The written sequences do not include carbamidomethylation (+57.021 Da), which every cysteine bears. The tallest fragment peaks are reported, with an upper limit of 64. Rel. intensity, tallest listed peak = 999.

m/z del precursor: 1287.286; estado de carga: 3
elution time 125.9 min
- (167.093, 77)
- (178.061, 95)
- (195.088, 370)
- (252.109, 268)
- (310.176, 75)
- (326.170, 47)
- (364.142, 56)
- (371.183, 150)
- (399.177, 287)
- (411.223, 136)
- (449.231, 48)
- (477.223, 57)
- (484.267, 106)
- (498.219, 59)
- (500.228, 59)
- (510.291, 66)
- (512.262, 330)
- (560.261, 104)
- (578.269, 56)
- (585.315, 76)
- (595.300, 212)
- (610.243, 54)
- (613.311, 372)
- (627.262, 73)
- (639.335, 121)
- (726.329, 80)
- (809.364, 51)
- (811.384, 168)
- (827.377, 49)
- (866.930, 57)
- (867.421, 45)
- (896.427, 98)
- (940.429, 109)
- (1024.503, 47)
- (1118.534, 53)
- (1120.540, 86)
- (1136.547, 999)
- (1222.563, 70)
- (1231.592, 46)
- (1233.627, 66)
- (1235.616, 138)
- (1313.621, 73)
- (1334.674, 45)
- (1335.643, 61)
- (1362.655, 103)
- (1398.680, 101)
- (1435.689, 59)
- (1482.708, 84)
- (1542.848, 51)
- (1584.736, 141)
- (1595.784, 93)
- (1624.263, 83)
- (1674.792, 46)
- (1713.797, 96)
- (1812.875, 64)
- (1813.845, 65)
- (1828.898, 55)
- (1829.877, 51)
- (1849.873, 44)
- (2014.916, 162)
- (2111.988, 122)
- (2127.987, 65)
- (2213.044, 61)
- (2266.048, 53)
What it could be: {"GHGFITPADGGPDIFLHISDVEGEYVPVEGDEVTYK": 0.99}
Formula: C175H255N41O58
Matched intensity: 80%
Bonds covered: 25 of 35
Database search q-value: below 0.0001
From protein: Calcium-regulated heat-stable protein 1 (CARHSP1, Q9Y2V2)
Position in protein: 75-110
Observed mass: 3858.836 Da
Residues the ladder does not order: G1-H2, P7-D9, G11-D13, S19-D20, G23-E24, P27-V28, G30-D31, Y35-K36
Fragment annotation: 310.176 y2; 411.223 y3; 510.291 y4; 639.335 y5; 811.384 y7; 940.429 y8; 1136.547 y10; 1235.616 y11; 1398.680 y12; 1584.736 y14; 1713.797 y15; 1812.875 y16; 2014.916 y18; 2127.987 y19; 1624.263 y30^2; 1674.792 y31^2; 195.088 b2; 252.109 b3; 399.177 b4; 512.262 b5; 613.311 b6; 896.427 b9; 477.223 b10^2; 1222.563 b13; 1335.643 b14; 1482.708 b15; 1595.784 b16; 866.930 b17^2; 1024.503 b20^2; 1231.592 b24^2; 1362.655 b26^2; 1118.534 y10-H2O; 560.261 y10-NH3^2; 595.300 b6-H2O; 167.093 a2; 371.183 a4; 484.267 a5; 585.315 a6; 326.170 int. PDI; 498.219 int. PVEGD; 627.262 int. PVEGDE

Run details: Sample: Homo sapiens. The digestion used trypsin. Instrument | Q Exactive HF.